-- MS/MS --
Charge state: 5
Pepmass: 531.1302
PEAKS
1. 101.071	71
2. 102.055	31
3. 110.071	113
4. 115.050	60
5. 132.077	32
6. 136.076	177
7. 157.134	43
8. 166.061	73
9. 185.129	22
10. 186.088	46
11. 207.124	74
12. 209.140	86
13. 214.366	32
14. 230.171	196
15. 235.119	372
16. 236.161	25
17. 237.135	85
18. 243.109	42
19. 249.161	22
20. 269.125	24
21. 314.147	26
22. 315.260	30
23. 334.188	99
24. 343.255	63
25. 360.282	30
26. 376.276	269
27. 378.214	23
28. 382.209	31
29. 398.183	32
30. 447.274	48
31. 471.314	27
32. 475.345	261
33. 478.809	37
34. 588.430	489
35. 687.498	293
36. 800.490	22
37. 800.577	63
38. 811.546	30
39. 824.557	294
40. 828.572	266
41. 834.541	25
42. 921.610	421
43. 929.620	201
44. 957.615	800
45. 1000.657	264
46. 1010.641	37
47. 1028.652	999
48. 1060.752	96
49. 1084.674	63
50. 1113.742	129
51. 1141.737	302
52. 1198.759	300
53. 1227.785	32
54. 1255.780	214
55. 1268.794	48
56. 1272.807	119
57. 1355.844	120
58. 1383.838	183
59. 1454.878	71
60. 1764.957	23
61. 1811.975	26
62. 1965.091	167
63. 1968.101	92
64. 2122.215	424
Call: [TMT6plex]-IQK[TMT6plex]EALGGQALYPHVLVK[TMT6plex]
Conf.: 99%
Formula: C115[13C]12H210N27[15N]3O30 | Bonds covered: 17 of 17 | Protein: Heterogeneous nuclear ribonucleoprotein U-like protein 1 (HNRNPUL1, Q9BUJ2) | Measured neutral mass: 2650.615 Da | Order taken from the database: none
Peaks accounted for: 101.071 Q immonium, 102.055 E immonium, 110.071 H immonium, 115.050 int(GG), 136.076 Y immonium, 157.134 int(AL-28), 185.129 int(AL), 186.088 int(GQ), 207.124 int(PH-28), 209.140 int(HV-28), 230.171 whole tag, 235.119 int(PH), 237.135 int(HV), 243.109 int(GGQ), 314.147 int(GGQA), 315.260 a(1), 334.188 int(PHV), 343.255 b(1), 376.276 y(1), 398.183 int(YPH), 447.274 int(PHVL), 471.314 b(2), 475.345 y(2), 588.430 y(3), 687.498 y(4), 800.577 a(3), 811.546 b(3)-17, 824.557 y(5), 828.572 b(3), 921.610 y(6), 929.620 a(4), 957.615 b(4), 1000.657 a(5), 1010.641 b(5)-18, 1028.652 b(5), 1084.674 y(7), 1113.742 a(6), 1141.737 b(6), 1198.759 b(7), 1227.785 a(8), 1255.780 b(8), 1268.794 y(9), 1355.844 a(9), 1383.838 b(9), 1454.878 b(10)

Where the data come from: In terms of species, the sample is from Homo sapiens. Recorded for this sample: strain: iPSC line with NKX2-1 GFP and SFTPC tdTomato reporters; material: iPSC-derived alveolar epithelial type 2 cells; genotype: doxycycline-inducible KRAS G12D in AAVS1; extract: whole proteome; tmt mix: doxycycline vs vehicle. The enzyme used for digestion was trypsin. The instrument was Q Exactive HF-X. The peak lists were processed by MaxQuant, which moves fragments of known charge to their 1+ m/z.